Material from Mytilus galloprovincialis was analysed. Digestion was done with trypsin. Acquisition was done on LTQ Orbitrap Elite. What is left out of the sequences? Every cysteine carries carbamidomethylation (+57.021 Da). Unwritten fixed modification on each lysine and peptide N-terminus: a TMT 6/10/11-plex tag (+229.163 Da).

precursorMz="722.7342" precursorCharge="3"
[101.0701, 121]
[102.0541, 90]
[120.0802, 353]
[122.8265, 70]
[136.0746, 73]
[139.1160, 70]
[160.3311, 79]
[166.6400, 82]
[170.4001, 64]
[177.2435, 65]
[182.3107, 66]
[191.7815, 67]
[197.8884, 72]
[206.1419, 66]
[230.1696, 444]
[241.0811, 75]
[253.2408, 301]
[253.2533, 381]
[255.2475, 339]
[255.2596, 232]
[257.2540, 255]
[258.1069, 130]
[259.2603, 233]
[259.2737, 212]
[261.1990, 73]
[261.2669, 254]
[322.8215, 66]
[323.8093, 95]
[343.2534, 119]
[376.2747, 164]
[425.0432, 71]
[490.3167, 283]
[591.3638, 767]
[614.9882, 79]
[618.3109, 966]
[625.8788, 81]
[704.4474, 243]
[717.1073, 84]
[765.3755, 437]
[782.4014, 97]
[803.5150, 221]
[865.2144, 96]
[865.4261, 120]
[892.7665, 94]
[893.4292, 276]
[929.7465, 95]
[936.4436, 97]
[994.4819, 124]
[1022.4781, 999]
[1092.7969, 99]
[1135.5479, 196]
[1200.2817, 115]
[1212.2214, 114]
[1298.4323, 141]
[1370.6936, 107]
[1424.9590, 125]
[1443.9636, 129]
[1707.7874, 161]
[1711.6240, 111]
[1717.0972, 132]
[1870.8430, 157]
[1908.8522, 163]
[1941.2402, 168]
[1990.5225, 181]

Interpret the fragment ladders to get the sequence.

Taking the precursor at m/z 722.7342 with its charge of 3+, we get a neutral mass of 2165.181 Da.

From a start of water plus a proton (19.018), the y ions read from the C-terminal end:
y1 376.2747: +357.2569 = K(+229.16)
y2 490.3167: +114.0420 = N
y3 591.3638: +101.0471 = T
y4 704.4474: +113.0836 = L/I
y5 803.5150: +99.0676 = V
From the end of the y ladder to the whole peptide (MH+): 1362.67 = residues left unassigned

b series, reading in from the N-terminus, initial value a proton (1.007):
b1 343.2534: +342.2461 = L/I with the terminal +229.16
b3 618.3109: +275.0575 = a gap that fits C(+57.02) + D (order open)
b4 765.3755: +147.0646 = F
b5 893.4292: +128.0537 = Q
b6 1022.4781: +129.0489 = E

From b 1022.4781, y 803.5150 and the neutral mass: 341.20 = residues left unassigned

These singly charged ions give only part of the sequence: L{275.0575}FQE{341.20}VLTNK. Read L as L or I.

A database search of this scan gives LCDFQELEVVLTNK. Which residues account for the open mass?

- C[Carbamidomethyl]D: calculated 275.058, observed 275.0575
- LEV: calculated 341.195, observed 341.20
Whole peptide: calculated 2165.181 Da, measured 2165.181.

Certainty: firm, 99%
Fragment assignments: b6 at 1022.4781, b3 at 618.3109, y3 at 591.3638, intact tag at 230.1696, b4 at 765.3755, imm F at 120.0802, y2 at 490.3167, b5 at 893.4292, y4 at 704.4474, y5 at 803.5150, y1 at 376.2747, int(QE) at 258.1069, a6 at 994.4819, imm Q at 101.0701, b1 at 343.2534, imm E at 102.0541